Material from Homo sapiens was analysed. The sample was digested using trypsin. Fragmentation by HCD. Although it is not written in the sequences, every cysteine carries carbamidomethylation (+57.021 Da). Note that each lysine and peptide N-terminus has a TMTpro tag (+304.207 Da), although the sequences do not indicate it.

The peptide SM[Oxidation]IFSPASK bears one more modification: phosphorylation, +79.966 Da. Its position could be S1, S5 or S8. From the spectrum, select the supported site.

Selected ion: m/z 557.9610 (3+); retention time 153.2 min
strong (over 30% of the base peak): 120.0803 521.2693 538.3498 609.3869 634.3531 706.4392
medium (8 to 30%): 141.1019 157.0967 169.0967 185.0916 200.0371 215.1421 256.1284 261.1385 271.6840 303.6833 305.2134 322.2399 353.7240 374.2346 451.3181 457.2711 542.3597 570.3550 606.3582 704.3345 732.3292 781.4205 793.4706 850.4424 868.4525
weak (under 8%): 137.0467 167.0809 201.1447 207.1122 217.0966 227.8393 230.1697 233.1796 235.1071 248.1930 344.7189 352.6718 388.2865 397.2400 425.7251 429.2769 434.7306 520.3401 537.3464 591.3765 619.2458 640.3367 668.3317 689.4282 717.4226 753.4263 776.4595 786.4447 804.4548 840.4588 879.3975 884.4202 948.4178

ion(s): b(2) at 619.2458, b(3) at 732.3292 and y(5) at 793.4706 | fits: S1 | does not fit: S5. A fit to y(2) at 538.3498, y(3) at 609.3869 and y(4) at 706.4392 is obtained with S1 and not with S8. Answer: S1 (S[Phospho]M[Oxidation]IFSPASK).

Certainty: 99%
Peak assignments: 120.0803 [immonium F]; 538.3498 [y(2)]; 521.2693 [b(2)-H3PO4]; 609.3869 [y(3)]; 706.4392 [y(4)]; 634.3531 [b(3)-H3PO4]; 353.7240 [y(4)^2]; 732.3292 [b(3)]; 141.1019 [PA-CO internal]; 451.3181 [y(1)]; 793.4706 [y(5)]; 169.0967 [PA internal]; 704.3345 [a(3)]; 781.4205 [b(4)-H3PO4]; 157.0967 [SP-CO internal]; 868.4525 [b(5)-H3PO4]; 185.0916 [SP internal]; 305.2134 [intact tag]; 256.1284 [SPA internal]; 948.4178 [b(5)-H2O]; 235.1071 [FS internal]; 344.7189 [y(4)-H2O^2]; 619.2458 [b(2)]; 207.1122 [FS-CO internal]; 591.3765 [y(3)-H2O]; 879.3975 [b(4)]; 668.3317 [b(3)-CH4SO]; 397.2400 [y(5)^2]; 217.0966 [FS-H2O internal]; 167.0809 [SP-H2O internal]; 520.3401 [y(2)-H2O]